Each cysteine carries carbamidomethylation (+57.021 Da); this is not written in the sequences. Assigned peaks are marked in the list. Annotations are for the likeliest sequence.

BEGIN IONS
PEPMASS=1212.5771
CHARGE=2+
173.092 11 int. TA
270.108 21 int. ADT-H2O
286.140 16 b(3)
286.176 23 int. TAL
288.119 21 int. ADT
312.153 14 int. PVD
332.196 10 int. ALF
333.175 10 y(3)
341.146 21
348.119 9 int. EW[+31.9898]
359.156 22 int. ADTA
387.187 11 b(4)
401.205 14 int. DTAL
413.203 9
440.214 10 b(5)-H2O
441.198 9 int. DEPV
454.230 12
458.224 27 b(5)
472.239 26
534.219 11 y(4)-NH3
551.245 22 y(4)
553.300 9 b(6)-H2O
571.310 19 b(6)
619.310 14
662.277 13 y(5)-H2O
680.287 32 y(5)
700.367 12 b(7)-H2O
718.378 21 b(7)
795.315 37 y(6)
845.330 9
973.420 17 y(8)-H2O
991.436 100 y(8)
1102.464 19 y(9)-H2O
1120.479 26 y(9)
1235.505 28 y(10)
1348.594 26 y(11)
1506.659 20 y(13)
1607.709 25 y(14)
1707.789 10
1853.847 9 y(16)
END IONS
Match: VADTALFVTSALDEPVDEW[+31.9898]GEK (confidence 0.90)
Modified residues: dioxidation on W19
Bond coverage: 15 of 21
Residues whose order the peaks leave open: V1-D3, S10-A11, P15-V16, G20-K22

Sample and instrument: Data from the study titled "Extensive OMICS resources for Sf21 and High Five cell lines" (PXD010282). Species in the dataset: Spodoptera frugiperda and Trichoplusia ni. Sample conditions: strain: Sf21; material: cells; extract: tryptic peptides, high pH reversed-phase prefractionated; method: MaxQuant Andromeda peak list, HCD FTMS. Cleaved with trypsin. Multiply charged fragments may be listed at their singly charged m/z, since the data were charge-deconvoluted.